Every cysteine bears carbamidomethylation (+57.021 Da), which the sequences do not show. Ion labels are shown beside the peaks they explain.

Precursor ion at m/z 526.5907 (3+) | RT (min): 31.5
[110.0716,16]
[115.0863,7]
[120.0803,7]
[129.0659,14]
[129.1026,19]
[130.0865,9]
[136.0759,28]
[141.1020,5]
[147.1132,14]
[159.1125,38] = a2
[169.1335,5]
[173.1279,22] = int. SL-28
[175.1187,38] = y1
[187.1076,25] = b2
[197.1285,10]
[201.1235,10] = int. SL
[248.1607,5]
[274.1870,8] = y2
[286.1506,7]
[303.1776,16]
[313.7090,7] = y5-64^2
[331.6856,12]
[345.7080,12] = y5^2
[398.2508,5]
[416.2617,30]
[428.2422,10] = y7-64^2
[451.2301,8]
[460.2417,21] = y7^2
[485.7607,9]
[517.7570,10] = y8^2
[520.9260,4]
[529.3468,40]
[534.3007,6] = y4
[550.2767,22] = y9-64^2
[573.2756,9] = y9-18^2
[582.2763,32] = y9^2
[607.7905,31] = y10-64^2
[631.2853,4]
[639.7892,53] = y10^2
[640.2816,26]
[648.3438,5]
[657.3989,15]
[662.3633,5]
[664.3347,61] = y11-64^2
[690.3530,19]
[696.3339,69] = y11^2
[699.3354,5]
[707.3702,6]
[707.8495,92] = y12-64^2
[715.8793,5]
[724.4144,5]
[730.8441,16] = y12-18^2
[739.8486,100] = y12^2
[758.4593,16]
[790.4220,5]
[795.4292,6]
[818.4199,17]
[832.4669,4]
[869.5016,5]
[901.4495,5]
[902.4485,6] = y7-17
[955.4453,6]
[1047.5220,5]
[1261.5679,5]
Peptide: VSLDEDNDRLM(ox)VR [99%]
Mods: oxidation on M11
Molecular formula: C63H108N20O25S
Monoisotopic mass: 1576.7515 Da
Precursor mass error: -0.8 ppm
Matched intensity: 62%
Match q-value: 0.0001
Measured neutral mass: 1576.750 Da
Residues the ladder does not order: N7-D8, L10-M11
Probable co-eluting peptide: GAIREYQTQLIQR (3+, m/z 525.96): b2 129.07, y2 303.18, b4 398.25, y3 416.26, y4 529.35, y5 657.40, b6 690.35, b7 818.42, b9 1047.52

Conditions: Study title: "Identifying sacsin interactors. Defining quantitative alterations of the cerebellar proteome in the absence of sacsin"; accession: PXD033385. Organisms in this study: Homo sapiens and Mus musculus. The study asks what sacsin, the protein lost in the neurodegenerative ataxia ARSACS, does in neurons. Endogenous sacsin was immunoprecipitated from SH-SY5Y cells differentiated into neurons, with SACS knockout cells as the negative control, to find its interactors. Label-free proteomics compared cerebella of 5-month-old Sacs knockout and wild-type mice (3 each, each injected twice). Sample details: strain: C57BL/6; material: cerebellum; genotype: Sacs knockout; extract: whole tissue lysate (8 M urea); method: Orbitrap Exploris 480. The enzyme used for digestion was trypsin. Method used for fragmentation: HCD.